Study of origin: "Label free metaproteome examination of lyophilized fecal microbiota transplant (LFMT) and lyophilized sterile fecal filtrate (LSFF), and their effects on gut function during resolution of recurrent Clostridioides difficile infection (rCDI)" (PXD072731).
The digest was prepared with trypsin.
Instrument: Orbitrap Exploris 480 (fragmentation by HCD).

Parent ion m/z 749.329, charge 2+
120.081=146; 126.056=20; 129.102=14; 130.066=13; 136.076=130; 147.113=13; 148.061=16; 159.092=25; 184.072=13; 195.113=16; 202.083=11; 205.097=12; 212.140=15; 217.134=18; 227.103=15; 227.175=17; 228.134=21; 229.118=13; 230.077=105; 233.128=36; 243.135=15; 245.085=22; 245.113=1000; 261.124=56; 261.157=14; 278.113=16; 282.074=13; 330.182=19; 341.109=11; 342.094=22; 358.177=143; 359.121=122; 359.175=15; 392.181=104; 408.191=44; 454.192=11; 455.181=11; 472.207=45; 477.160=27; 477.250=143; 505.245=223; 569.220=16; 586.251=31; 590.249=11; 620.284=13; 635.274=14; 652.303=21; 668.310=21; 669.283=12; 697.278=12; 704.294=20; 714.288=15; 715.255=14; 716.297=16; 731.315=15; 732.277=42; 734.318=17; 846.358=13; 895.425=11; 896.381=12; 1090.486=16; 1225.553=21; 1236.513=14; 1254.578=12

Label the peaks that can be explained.
148.06 y1 +E
245.11 y2 +P
392.18 y3 +F
652.30 y5 +PY
230.08 b2 +ND
359.12 b3 +E
472.21 b4 +L
586.25 b5 +N
846.36 b7 +YP
227.10 y2-H2O
341.11 b3-H2O
342.09 b3-NH3
454.19 b4-H2O
455.18 b4-NH3
569.22 b5-NH3
732.28 b6-NH3
1236.51 b10-NH3
202.08 a2
195.11 internal-PP
228.13 internal-LN
233.13 internal-YP-CO
243.14 internal-EL
261.12 internal-YP
278.11 internal-NY
358.18 internal-YPP
408.19 internal-PYF
505.25 internal-PPYF
120.08 Imm-F
136.08 Imm-Y

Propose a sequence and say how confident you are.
{"NDELNYPPYFPE": "99%"}

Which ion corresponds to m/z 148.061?
Identity of m/z 148.061: y1 - the last residue (E), charge 1+.

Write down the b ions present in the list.
b2, b3, b4, b5 and b7.

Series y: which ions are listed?
y1, y2, y3 and y5.

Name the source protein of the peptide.
Sucrase-isomaltase, intestinal (SI, P14410), residues 1412 to 1423.